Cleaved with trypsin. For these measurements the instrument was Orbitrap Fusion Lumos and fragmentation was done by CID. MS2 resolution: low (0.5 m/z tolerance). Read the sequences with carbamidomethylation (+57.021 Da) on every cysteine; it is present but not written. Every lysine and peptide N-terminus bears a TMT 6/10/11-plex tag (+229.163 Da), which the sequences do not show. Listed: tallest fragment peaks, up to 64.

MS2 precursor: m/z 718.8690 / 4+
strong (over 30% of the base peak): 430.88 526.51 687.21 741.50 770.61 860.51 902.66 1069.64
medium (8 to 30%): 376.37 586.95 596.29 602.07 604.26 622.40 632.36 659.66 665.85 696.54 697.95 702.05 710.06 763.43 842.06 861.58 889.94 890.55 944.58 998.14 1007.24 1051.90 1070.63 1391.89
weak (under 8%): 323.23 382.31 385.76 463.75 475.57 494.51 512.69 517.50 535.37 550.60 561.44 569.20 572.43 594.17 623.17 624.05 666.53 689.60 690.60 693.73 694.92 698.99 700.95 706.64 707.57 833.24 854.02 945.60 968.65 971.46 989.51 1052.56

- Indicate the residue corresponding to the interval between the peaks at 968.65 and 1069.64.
  Delta = 100.99; match: threonine (T) (residue mass 101.05).

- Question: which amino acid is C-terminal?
  Histidine (H)

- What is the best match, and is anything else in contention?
  ATLGPTPTTPPQPPDPSQPPPGPMQH [0.99]

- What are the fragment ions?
  430.88 -> y8^2, 902.66 -> y17^2, 860.51 -> y8, 1069.64 -> b9, 770.61 -> b6, 741.50 -> y14^2, 1007.24 -> b18^2, 586.95 -> y11^2, 1070.63 -> b9+i, 890.55 -> b16-H2O^2, 998.14 -> b18-H2O^2, 763.43 -> y7, 861.58 -> y8+i, 696.54 -> b12^2, 1051.90 -> y20^2, 1391.89 -> b12, 842.06 -> b15-H2O^2, 854.02 -> y16^2, 382.31 -> y7^2, 971.46 -> y9-NH3, 572.43 -> b4, 968.65 -> b8, 569.20 -> y5

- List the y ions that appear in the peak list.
  y5, y7, y8, y11, y14, y16, y17 and y20.